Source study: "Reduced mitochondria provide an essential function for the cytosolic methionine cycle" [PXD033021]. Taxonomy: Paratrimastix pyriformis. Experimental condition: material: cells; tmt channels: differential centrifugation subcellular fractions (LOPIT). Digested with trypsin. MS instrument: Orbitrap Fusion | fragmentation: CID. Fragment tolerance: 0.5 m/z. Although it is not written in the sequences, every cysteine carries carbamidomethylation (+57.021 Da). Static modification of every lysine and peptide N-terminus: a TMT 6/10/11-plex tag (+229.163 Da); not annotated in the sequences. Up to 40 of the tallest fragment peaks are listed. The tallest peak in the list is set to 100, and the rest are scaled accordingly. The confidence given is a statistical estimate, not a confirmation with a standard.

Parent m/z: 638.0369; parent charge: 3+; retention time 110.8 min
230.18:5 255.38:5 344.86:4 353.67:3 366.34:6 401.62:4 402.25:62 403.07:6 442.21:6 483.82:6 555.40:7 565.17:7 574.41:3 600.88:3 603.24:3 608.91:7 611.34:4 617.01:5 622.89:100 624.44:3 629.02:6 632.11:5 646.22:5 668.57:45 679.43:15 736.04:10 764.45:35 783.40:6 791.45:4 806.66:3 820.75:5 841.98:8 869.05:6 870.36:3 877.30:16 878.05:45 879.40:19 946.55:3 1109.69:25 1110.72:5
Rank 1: TKDYYDILGIPR [99%]
Modifications: only the fixed ones; Molecular formula: C83[13C]8H144N18[15N]2O24; Monoisotopic mass: 1911.0871 Da; Mass error: +0.9 ppm; Bonds covered: 9 of 11; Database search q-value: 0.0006; Source protein: DnaJ subfamily B member 14 (PAPYR_2472, A0ABQ8UPD2); Organism: Paratrimastix pyriformis; Order not shown by the fragments: I10-R12
Ion assignments: b6 2+ (622.89), b3 2+ (402.25), y6 (668.57), b9 2+ (764.45), y9 (1109.69), b7 2+ (679.43), b8 2+ (736.04), y7 (783.40), y4 (442.21), b4 2+ (483.82), y9 isotope (1110.72), y11 2+ (791.45), b2 2+ (344.86), y8 (946.55)